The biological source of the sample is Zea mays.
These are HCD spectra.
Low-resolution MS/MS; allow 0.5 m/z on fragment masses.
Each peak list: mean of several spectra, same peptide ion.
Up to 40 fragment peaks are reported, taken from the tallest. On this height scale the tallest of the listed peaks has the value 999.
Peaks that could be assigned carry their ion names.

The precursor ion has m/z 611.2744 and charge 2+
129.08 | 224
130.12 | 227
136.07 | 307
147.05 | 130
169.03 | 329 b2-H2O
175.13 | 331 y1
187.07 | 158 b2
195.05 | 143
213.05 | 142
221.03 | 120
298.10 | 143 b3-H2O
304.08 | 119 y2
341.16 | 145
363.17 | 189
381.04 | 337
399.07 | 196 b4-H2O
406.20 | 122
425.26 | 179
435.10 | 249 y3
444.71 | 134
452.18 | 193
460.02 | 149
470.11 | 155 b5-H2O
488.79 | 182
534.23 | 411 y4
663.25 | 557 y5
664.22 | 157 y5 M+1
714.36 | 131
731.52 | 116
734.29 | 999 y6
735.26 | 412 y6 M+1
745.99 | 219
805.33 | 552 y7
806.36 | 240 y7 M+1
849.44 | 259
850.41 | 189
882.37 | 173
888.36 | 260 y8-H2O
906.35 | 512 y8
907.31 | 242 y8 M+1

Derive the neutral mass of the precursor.
1220.534 Da. Working: subtract the proton mass 1.00728 from the m/z, then multiply by 2.

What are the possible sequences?
#1 EGETAAEVMER: 99%